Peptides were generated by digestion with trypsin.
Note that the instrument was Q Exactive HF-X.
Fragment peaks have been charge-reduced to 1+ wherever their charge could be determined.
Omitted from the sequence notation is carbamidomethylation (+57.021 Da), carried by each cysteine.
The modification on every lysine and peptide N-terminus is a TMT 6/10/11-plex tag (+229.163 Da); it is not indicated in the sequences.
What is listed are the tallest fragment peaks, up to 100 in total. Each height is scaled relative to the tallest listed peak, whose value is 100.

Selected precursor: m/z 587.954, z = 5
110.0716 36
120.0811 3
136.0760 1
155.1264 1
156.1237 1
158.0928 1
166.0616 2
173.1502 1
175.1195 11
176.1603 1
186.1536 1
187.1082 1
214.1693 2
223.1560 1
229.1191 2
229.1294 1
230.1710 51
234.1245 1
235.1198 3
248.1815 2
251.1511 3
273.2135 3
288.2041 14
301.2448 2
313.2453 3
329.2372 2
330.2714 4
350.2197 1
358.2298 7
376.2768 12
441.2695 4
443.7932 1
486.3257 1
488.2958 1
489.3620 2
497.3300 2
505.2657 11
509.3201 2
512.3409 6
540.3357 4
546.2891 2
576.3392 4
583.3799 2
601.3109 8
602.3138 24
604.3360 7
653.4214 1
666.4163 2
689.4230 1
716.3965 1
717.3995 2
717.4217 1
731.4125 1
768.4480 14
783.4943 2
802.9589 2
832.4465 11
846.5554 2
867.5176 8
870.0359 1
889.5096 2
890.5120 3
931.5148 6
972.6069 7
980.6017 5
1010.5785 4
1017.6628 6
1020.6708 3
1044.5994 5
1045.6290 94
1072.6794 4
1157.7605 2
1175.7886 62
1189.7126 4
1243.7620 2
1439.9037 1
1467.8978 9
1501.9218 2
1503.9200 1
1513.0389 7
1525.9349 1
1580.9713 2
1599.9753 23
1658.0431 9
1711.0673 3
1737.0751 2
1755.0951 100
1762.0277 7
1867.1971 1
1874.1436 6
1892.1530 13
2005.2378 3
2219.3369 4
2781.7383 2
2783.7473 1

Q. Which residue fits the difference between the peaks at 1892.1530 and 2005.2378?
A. The spacing comes out at 113.0848. That corresponds to leucine or isoleucine (L/I), residue mass 113.0841.

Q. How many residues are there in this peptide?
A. 20 amino acid residues.

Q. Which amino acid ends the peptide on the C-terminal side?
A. R = arginine.

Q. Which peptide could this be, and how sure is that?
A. QM[+15.9949]VIDVLHPGKATVPKTEIR
Certainty: very high, 99%

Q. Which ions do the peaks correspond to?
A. {"175.1195": "y_1+ +R", "288.2041": "y_2+ +I", "972.6069": "y_6+", "1243.7620": "y_9+ +ATV", "1658.0431": "y_11+ +GK", "1755.0951": "y_12+ +P", "1892.1530": "y_13+ +H", "2005.2378": "y_14+ +L", "2219.3369": "y_16+ +DV", "358.2298": "b_1+ +Q", "505.2657": "b_2+ +M[+15.9949]", "604.3360": "b_3+ +V", "717.4217": "b_4+ +I", "832.4465": "b_5+ +D", "931.5148": "b_6+ +V", "1044.5994": "b_7+ +L", "158.0928": "y_1-NH3+", "1737.0751": "y_12-H2O+", "1874.1436": "y_13-H2O+", "441.2695": "b_2-CH4SO+", "540.3357": "b_3-CH4SO+", "653.4214": "b_4-CH4SO+", "768.4480": "b_5-CH4SO+", "867.5176": "b_6-CH4SO+", "980.6017": "b_7-CH4SO+", "576.3392": "a_3+", "689.4230": "a_4+", "350.2197": "VLH internal", "486.3257": "GKA internal", "512.3409": "PGK internal", "583.3799": "PGKA internal", "783.4943": "PGKATV internal", "110.0716": "imm(H)", "230.1710": "whole tag"}